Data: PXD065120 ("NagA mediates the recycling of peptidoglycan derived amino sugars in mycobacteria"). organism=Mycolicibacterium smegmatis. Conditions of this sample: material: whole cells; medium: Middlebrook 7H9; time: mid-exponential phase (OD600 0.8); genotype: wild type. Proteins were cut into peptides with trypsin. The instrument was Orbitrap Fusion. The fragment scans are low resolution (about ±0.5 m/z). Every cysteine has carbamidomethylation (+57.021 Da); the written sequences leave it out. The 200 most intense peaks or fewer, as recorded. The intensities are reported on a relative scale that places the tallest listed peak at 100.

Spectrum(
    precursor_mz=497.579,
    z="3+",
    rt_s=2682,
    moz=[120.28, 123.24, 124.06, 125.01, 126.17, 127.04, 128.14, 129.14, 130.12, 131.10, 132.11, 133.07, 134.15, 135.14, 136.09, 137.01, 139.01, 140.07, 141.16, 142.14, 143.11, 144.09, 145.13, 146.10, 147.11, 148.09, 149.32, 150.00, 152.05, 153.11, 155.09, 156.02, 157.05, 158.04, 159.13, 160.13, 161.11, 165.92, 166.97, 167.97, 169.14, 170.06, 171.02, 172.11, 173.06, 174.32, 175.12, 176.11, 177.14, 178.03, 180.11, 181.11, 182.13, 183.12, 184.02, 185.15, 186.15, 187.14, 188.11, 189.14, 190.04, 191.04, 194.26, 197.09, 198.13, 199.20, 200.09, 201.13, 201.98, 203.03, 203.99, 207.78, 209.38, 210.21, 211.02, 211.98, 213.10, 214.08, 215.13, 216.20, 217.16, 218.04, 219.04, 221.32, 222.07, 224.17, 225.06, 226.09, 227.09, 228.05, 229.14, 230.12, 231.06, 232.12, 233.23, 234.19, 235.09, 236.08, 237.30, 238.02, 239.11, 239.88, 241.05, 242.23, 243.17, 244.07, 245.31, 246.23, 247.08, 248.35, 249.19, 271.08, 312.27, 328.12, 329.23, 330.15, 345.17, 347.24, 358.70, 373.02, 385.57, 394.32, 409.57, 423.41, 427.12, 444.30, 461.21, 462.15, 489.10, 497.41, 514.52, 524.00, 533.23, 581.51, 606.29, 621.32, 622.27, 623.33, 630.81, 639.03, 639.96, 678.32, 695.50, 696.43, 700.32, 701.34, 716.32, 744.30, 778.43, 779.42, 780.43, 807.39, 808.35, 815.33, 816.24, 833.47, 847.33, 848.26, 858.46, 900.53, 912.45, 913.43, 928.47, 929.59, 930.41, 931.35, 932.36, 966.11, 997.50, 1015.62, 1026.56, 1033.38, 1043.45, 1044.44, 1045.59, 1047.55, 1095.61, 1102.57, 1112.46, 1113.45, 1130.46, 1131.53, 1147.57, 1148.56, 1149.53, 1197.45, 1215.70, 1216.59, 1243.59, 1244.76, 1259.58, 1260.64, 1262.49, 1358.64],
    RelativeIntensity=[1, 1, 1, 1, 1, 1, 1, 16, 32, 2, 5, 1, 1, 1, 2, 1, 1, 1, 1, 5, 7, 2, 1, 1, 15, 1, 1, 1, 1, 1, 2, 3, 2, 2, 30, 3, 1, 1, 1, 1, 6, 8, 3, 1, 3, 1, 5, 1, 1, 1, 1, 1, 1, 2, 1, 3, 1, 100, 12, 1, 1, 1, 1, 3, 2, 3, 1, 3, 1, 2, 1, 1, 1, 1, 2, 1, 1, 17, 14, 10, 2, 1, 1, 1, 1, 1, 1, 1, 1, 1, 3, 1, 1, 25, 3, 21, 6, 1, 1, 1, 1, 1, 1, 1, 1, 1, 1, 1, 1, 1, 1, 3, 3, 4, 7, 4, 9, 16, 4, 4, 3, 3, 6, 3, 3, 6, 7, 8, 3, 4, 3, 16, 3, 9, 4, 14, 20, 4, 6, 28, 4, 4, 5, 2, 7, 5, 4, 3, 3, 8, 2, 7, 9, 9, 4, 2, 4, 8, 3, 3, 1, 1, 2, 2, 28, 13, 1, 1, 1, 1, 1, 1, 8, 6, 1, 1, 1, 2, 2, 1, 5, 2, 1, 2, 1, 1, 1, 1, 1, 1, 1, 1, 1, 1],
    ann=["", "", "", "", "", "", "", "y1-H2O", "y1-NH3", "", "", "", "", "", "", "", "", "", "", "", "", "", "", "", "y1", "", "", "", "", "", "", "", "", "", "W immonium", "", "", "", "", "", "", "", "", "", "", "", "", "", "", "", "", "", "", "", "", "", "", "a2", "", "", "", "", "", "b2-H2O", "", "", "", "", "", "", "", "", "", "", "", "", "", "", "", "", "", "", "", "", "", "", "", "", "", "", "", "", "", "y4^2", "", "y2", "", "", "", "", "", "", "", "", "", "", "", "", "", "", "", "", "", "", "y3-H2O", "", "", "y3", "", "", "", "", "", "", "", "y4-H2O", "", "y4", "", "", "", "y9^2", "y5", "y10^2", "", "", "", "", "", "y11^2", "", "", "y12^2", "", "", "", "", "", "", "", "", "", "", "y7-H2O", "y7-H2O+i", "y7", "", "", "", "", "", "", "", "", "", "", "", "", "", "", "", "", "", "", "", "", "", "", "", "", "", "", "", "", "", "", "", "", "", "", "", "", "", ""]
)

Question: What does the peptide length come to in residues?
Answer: It has 13 residues.

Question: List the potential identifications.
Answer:
1. TLDDGRNWADLSK (prob. 0.99)

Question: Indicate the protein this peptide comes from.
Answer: Leucine--tRNA ligase (leuS, A0R7H5), residues 201 to 213.